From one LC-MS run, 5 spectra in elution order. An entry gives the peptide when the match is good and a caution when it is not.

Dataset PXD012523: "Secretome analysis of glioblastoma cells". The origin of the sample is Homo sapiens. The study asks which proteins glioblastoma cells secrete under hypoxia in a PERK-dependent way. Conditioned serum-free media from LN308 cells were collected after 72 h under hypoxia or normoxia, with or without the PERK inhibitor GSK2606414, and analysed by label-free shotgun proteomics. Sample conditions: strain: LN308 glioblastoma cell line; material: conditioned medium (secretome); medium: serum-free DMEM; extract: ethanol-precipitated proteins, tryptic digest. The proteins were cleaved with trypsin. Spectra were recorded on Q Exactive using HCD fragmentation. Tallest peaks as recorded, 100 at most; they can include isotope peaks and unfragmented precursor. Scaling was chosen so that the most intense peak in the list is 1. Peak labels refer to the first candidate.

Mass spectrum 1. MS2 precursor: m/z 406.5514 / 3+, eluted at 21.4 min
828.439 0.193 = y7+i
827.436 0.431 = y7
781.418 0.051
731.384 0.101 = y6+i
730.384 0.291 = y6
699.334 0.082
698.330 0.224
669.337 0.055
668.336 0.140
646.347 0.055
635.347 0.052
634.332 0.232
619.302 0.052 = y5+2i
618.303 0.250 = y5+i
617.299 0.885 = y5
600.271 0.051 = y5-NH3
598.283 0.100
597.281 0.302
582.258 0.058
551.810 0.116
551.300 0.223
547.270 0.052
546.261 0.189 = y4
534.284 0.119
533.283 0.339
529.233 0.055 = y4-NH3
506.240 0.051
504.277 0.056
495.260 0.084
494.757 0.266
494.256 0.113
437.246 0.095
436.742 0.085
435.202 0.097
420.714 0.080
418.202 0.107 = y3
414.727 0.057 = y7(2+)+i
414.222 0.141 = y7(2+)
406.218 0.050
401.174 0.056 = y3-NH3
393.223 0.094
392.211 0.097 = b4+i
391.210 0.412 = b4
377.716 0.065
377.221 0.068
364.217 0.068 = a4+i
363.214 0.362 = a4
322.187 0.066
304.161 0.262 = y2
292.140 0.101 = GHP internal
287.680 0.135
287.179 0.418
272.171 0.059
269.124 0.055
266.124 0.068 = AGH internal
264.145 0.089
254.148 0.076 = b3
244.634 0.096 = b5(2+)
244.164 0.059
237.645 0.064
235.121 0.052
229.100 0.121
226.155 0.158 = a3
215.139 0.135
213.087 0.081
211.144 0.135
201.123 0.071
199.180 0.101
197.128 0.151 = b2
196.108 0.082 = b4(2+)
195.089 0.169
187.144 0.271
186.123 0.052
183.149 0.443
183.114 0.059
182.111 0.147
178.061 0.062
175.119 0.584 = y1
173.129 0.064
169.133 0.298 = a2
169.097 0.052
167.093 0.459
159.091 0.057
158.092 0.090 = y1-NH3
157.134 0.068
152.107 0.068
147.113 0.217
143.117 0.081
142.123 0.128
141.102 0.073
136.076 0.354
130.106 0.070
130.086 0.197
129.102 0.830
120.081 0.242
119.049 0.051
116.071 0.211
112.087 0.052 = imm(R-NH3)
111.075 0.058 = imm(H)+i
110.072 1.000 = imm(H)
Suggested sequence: [+26.0157]-VAGHPLAQNER (high)
Explained intensity: 42% | Protein match: Sorting nexin-3 (SNX3, O60493) | Species: Homo sapiens | Neutral mass: 1216.632 Da

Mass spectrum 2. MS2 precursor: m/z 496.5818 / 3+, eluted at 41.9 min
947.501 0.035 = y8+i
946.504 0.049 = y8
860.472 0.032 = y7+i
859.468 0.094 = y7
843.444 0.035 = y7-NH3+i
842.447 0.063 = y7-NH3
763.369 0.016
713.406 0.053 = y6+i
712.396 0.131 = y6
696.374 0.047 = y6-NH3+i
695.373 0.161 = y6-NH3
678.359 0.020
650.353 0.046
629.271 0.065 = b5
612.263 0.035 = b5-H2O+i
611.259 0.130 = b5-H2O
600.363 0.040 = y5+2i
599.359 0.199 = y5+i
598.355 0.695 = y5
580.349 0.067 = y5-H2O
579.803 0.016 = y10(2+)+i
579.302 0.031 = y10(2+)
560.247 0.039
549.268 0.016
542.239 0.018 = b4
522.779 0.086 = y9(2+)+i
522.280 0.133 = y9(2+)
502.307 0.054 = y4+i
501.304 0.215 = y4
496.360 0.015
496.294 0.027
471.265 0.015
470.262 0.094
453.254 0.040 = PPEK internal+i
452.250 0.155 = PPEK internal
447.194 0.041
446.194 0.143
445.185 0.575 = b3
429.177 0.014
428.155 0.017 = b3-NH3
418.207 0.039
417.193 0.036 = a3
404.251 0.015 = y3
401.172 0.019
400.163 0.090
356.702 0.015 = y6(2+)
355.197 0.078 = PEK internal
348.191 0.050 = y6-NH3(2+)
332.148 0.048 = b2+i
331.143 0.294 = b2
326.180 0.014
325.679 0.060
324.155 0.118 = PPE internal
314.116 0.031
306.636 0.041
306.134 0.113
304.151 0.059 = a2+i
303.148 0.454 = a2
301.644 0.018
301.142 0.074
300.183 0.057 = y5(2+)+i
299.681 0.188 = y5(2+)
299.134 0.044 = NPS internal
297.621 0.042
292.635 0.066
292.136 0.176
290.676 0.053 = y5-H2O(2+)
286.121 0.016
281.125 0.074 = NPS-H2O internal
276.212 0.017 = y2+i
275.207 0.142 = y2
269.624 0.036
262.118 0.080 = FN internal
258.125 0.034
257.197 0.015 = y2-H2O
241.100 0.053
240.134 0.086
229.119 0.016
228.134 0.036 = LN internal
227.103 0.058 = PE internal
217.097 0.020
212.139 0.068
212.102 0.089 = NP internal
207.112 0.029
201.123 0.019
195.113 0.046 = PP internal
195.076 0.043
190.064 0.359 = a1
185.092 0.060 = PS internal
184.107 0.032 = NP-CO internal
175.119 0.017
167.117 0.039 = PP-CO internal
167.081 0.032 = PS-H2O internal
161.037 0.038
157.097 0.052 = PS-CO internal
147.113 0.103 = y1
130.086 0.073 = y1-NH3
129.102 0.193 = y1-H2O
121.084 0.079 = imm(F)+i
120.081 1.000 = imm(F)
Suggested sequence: [+57.0215]-C[+57.0215]LNPSFNPPEKK (moderate)
Neutral mass: 1486.724 Da

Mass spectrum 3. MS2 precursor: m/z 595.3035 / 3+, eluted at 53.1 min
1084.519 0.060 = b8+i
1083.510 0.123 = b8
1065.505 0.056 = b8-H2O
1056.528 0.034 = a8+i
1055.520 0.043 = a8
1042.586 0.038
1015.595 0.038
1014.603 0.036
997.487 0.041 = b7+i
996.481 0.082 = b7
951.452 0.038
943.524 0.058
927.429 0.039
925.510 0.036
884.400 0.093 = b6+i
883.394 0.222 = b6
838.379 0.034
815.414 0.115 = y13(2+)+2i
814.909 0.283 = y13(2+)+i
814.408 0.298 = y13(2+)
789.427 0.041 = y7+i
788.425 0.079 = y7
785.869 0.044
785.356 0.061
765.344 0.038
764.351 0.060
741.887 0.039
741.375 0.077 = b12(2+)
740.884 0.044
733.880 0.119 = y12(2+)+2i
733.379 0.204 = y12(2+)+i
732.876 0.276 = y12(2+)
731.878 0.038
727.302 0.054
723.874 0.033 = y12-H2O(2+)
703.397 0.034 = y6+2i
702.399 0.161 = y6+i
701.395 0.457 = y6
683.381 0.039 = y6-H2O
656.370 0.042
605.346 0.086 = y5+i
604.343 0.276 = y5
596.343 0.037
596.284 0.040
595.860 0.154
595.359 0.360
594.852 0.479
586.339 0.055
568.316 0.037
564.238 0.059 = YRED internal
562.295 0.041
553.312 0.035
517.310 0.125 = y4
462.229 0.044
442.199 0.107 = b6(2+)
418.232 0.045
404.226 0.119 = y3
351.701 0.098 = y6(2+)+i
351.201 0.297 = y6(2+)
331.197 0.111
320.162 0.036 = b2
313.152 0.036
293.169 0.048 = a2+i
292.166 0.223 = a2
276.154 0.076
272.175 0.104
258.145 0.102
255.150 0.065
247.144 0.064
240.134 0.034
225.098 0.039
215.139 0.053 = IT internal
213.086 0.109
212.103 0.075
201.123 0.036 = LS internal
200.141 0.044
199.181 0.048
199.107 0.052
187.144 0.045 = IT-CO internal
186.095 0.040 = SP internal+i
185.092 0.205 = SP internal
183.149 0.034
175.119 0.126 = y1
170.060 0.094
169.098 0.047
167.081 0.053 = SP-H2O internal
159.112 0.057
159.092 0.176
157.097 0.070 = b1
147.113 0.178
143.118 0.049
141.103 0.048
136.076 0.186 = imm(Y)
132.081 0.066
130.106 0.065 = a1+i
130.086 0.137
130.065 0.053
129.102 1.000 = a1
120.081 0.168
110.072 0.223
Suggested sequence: [+57.0215]-VYYREDLSPSITQR (high)
Explained intensity: 59% | Protein match: Nidogen-1 (NID1, P14543) | Species: Homo sapiens | Neutral mass: 1782.889 Da

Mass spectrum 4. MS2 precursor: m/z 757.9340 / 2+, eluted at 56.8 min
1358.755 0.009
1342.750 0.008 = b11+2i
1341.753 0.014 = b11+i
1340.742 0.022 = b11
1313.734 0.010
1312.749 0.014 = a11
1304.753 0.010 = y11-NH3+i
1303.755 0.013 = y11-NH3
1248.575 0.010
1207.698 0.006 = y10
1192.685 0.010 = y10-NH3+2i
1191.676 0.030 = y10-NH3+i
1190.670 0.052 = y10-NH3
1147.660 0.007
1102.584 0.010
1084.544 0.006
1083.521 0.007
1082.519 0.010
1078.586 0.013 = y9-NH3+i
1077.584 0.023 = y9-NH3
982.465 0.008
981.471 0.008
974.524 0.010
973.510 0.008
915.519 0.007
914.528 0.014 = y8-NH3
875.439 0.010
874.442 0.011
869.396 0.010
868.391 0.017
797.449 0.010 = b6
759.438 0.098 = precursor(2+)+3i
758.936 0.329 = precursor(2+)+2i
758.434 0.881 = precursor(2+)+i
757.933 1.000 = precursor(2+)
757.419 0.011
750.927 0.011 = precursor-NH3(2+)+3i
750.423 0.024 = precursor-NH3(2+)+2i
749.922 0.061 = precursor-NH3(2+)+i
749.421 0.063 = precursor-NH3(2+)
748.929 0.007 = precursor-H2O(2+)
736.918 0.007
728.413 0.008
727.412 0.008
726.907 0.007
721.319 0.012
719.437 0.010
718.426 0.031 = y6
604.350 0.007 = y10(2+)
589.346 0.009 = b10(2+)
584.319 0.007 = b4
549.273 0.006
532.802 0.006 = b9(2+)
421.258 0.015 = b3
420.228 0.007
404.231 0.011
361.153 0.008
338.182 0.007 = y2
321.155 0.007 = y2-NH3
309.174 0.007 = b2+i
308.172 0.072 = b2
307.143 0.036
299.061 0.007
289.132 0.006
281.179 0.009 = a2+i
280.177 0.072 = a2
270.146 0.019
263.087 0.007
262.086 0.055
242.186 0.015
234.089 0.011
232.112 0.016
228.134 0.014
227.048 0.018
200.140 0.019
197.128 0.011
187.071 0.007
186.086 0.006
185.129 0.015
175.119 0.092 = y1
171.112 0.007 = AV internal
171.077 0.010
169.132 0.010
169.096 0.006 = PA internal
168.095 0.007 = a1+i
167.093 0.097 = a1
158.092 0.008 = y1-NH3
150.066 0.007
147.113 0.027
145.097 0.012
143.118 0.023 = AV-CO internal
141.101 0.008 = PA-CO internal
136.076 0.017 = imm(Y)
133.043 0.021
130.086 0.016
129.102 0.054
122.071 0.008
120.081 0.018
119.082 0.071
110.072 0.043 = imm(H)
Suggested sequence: H[+57.0215]LLYGRPAVLYR (moderate); else [+57.0215]-HLLYGRPAVLYR (very low)
The doubt is over which residue is modified.
Protein match: Autotaxin (ENPP2, Q13822) | Species: Homo sapiens | Neutral mass: 1513.853 Da

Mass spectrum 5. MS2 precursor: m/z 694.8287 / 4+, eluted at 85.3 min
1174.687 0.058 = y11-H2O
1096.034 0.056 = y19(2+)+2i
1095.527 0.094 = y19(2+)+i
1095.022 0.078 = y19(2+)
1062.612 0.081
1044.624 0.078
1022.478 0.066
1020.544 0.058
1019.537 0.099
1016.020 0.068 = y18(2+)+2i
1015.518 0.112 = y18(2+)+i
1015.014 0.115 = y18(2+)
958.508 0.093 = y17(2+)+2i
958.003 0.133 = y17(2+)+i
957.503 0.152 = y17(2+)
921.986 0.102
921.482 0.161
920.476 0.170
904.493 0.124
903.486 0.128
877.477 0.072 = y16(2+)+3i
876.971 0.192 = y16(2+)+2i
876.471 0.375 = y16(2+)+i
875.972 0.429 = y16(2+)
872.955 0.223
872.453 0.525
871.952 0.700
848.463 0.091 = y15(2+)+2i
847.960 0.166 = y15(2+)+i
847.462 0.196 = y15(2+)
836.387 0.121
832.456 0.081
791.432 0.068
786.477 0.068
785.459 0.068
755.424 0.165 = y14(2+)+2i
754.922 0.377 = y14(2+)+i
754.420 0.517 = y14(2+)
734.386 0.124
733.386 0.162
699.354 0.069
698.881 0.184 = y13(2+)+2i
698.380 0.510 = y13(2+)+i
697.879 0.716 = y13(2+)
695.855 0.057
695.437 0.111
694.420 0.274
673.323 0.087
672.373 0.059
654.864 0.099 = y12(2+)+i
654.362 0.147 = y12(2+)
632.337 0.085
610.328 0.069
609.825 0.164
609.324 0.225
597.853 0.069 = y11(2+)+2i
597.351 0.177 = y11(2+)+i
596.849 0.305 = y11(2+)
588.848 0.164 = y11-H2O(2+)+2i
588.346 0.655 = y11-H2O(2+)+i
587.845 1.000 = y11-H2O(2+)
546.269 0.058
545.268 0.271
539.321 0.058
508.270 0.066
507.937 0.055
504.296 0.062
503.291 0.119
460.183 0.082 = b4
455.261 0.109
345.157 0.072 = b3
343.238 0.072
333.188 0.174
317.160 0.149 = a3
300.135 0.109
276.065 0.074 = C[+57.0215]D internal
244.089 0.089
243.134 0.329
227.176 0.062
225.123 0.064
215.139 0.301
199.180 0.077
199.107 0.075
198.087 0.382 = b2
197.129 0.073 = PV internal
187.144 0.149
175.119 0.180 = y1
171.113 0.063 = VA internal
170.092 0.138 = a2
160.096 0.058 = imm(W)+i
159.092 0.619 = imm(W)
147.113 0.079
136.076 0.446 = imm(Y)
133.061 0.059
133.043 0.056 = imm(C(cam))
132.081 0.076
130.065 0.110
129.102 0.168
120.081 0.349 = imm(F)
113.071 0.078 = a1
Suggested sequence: [+26.0157]-NGFDQC[+57.0215]DYGWLSDASVRHPVTVAR (moderate)
Neutral mass: 2775.286 Da